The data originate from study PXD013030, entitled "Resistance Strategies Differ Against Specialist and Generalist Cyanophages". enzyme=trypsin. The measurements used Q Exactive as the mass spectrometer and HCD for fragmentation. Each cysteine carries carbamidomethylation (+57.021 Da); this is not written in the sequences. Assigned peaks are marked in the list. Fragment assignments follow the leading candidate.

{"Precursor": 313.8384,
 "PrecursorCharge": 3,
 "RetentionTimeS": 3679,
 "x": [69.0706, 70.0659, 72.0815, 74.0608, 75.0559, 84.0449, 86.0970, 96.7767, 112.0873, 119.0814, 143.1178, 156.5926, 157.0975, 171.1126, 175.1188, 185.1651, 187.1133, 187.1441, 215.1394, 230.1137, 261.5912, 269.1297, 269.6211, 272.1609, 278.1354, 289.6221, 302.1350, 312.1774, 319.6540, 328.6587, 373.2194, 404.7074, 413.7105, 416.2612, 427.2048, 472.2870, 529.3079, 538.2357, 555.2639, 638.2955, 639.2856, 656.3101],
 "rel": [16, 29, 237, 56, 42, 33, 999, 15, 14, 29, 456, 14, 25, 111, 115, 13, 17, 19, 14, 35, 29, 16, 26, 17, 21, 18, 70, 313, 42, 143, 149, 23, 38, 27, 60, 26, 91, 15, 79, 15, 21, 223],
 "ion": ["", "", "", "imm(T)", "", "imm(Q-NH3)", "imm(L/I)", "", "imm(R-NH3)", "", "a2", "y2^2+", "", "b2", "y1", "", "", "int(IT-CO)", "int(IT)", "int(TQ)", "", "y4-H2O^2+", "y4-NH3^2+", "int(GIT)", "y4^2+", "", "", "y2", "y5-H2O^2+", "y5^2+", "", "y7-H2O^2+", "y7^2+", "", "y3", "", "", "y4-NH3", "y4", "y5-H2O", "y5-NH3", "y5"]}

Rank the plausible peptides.
LGITQDHR
Confidence in the match: 99%
Could also be: n/a

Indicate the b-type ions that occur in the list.
b2.